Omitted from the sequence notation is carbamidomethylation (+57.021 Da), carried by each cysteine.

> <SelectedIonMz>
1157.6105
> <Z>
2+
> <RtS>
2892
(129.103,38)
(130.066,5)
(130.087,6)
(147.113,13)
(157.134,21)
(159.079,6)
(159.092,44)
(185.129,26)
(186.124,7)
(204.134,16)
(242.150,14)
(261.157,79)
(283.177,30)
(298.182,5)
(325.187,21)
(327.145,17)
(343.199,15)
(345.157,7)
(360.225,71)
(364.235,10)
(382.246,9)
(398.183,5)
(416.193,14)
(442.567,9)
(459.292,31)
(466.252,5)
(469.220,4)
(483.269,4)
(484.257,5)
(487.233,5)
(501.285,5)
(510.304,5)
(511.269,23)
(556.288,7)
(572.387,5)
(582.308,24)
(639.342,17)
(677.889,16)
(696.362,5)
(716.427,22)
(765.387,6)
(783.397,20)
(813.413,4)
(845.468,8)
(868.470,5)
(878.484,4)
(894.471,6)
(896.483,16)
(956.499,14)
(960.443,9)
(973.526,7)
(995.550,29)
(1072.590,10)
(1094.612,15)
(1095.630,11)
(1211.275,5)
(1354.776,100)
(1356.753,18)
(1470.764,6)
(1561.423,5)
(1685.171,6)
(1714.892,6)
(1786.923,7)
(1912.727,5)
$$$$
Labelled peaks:
147.113 y1
204.134 y2
261.157 y3
360.225 y4
459.292 y5
716.427 y8
845.468 y9
973.526 y10
1072.590 y11
1354.776 y14
677.889 y14++
1714.892 y18
185.129 b2
242.150 b3
343.199 b4
960.443 b10
129.103 y1-H2O
130.087 y1-NH3
186.124 y2-H2O
956.499 y10-NH3
325.187 b4-H2O
511.269 b5-H2O
582.308 b6-H2O
157.134 a2
283.177 internal PGK
327.145 internal GTW-H2O
345.157 internal GTW
382.246 internal PGKV
416.193 internal GTWA
510.304 internal PGKVQ
159.092 imm. W
Leading candidate: ALGTWAGSTDPGKVQEGSIVVGGK (0.99)
PTMs: none
Molecular formula: C101H164N28O34
Monoisotopic mass: 2313.1965 Da
Explained intensity: 73%
Cleavages seen: 14 of 23
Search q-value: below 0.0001
Order not fixed by the main ion series: A1-L2, W5-A6, G7-D10, P11-K13, G17-I19

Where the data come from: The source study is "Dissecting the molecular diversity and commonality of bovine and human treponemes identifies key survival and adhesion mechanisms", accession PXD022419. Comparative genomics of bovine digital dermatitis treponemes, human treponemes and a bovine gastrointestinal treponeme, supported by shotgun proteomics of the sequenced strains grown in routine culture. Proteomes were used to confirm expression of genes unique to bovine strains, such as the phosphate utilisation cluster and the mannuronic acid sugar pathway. The peptides come from proteins digested with trypsin. Note that the instrument was Q Exactive.